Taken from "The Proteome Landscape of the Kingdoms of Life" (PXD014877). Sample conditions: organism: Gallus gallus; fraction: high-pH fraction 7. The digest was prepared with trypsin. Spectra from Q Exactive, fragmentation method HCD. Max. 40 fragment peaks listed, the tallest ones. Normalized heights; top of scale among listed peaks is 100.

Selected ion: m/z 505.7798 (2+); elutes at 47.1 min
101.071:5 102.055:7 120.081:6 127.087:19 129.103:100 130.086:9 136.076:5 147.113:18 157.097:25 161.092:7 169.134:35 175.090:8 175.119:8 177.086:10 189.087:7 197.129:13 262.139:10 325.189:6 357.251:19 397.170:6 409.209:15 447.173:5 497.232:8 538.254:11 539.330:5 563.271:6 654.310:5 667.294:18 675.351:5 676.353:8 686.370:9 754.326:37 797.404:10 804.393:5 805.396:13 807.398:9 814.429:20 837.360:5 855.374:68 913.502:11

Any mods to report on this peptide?
Negative.

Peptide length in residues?
9 residues.

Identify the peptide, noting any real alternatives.
PVQEAEPLK (high)

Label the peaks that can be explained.
101.071: Imm-Q | 102.055: Imm-E | 129.103: y1-H2O | 130.086: y1-NH3 | 147.113: y1 | 169.134: a2 | 197.129: b2 | 325.189: b3 | 357.251: y3 | 654.310: b6 | 686.370: y6 | 797.404: y7-NH3 | 814.429: y7 | 913.502: y8

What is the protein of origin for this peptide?
MYB binding protein 1a (MYBBP1A, A0A8V1AI99, Gallus gallus), residues 1161 to 1169.